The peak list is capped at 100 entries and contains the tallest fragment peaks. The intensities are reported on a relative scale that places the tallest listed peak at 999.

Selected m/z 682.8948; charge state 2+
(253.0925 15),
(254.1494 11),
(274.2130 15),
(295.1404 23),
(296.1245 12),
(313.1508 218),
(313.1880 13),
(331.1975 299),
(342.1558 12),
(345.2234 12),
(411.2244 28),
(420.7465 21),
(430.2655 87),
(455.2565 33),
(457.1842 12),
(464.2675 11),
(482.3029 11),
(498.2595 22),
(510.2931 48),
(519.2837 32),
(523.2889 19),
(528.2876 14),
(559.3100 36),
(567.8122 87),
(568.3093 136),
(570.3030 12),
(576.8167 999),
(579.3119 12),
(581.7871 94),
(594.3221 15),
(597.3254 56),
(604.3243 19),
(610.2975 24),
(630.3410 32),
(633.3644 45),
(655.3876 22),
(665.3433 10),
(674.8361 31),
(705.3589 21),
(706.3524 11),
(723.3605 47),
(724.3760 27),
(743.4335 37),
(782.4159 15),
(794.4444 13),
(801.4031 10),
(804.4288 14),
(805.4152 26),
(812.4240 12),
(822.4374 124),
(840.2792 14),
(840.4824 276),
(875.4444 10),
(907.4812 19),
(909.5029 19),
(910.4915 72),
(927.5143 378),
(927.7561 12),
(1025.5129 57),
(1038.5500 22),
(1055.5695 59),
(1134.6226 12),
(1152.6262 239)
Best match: VLPQSPLAEVPSK
Estimated confidence: confident
Theoretical neutral mass: 1363.7711 Da
Matched intensity: 80%
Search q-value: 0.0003
Neutral mass: 1363.775 Da
Order taken from the database: P11-K13
Fragment matches:
ion	m/z
y11^2	576.8167
y9	927.5143
y3	331.1975
y8	840.4824
y11	1152.6262
int PQS	313.1508
y11-17^2	568.3093
y4	430.2655
y11-18^2	567.8122
y9-17	910.4915
y10	1055.5695
int PLAEV	510.2931
y12^2	633.3644
y7	743.4335
y5	559.3100
y9-18^2	455.2565
y10-18^2	519.2837
y6	630.3410
int PLAE	411.2244
int PQS-18	295.1404
y10-17	1038.5500
y8^2	420.7465
y9-18	909.5029
int PQSPL	523.2889
int PQSPLA	594.3221
y10^2	528.2876
y3-18	313.1880
y11-18	1134.6226
y9^2	464.2675

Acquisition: Source species: Myxococcus xanthus DK 1622. Recorded for this sample: strain: DK1622 background; material: cells. Protease: trypsin. Instrument and fragmentation method: Orbitrap Exploris 480, HCD.